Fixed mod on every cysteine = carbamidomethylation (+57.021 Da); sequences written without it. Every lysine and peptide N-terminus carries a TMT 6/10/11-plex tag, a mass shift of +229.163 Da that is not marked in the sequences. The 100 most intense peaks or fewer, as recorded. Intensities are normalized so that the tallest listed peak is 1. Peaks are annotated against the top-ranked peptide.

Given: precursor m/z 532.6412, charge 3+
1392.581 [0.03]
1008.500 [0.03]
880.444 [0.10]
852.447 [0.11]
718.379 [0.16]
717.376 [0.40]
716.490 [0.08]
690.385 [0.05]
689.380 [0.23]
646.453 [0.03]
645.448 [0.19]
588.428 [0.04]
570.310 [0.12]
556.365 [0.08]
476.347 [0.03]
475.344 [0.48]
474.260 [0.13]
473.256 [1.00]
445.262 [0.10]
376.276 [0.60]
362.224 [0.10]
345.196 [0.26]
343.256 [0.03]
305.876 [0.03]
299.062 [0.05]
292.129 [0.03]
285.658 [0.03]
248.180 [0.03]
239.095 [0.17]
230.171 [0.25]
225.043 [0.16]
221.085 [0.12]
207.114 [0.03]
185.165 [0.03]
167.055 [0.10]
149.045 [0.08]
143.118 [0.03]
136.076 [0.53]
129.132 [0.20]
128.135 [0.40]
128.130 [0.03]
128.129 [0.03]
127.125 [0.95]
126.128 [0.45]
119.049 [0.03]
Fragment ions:
376.276 → y1 +K
475.344 → y2 +V
588.428 → y3 +L
645.448 → y4 +G
716.490 → y5 +A
345.196 → b1 +D
473.256 → b2 +Q
570.310 → b3 +P
717.376 → b4 +F
880.444 → b5 +Y
1008.500 → b7 +AG
445.262 → a2
689.380 → a4
852.447 → a5
292.129 → internal-YAG
136.076 → immonium Y
230.171 → whole tag
126.128 → reporter ion
127.125 → reporter ion
128.129 → reporter ion
128.130 → reporter ion
128.135 → reporter ion
129.132 → reporter ion
474.260 → b2 isotope
476.347 → y2 isotope
646.453 → y4 isotope
690.385 → a4 isotope
718.379 → b4 isotope
Ranking: {"DQPFYAGLVK": "99%"}
Modified residues: only the fixed ones; Matched intensity: 86%; Cleavages seen: 9 of 9; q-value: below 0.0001; Protein match: Nucleoside diphosphate kinase (nme2b.2, Q7SXL4); Protein positions: 58-67; Protein's organism: Danio rerio; Neutral mass: 1594.902 Da

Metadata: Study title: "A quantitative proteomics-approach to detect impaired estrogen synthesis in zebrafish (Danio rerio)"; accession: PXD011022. Origin (species): Danio rerio. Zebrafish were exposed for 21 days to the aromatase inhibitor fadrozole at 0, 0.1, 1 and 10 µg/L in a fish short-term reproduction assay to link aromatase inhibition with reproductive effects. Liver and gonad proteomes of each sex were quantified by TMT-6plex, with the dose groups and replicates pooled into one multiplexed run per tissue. Sample details: material: testis; time: 21 days exposure. The peptides come from proteins digested with trypsin. Acquired on Q Exactive.